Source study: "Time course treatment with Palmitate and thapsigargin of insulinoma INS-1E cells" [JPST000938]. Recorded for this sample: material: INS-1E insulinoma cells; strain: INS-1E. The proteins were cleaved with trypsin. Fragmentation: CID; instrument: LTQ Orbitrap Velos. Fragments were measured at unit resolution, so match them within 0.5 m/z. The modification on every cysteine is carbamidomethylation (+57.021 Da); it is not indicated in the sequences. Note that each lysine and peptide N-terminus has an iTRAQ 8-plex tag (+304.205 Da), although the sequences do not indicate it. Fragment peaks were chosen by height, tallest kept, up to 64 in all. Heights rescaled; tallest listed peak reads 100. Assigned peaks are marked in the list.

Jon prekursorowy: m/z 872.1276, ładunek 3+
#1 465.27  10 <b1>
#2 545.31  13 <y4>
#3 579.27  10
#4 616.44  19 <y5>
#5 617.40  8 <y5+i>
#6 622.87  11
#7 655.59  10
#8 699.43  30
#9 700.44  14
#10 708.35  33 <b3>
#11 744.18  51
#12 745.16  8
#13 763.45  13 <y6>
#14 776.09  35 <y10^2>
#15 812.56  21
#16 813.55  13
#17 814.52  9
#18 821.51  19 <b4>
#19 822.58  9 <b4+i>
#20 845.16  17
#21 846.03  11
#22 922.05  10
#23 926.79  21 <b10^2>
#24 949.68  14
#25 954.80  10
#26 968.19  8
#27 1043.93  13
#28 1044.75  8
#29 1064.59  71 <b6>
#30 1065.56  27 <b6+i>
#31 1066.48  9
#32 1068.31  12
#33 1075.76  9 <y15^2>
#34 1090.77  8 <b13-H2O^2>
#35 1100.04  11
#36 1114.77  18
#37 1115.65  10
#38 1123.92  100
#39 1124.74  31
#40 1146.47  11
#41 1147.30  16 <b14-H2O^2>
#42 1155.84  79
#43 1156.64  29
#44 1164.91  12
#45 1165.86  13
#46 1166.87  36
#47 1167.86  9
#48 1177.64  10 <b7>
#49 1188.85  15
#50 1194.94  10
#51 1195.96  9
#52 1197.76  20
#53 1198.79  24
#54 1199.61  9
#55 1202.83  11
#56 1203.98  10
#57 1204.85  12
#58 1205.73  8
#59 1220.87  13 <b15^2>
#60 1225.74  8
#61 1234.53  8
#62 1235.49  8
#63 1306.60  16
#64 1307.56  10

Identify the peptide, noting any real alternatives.
CNELQDIEKIM(ox)AQIER
Estimated confidence: confident, 99%

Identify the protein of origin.
SWI/SNF related, matrix associated, actin dependent regulator of chromatin, subfamily a, member 1 (Smarca1, A0A8I5YCJ3, Rattus norvegicus), residues 898 to 913 (other genes whose proteins hold it: 1).

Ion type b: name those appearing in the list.
b1, b3, b4, b6, b7, b10 and b15.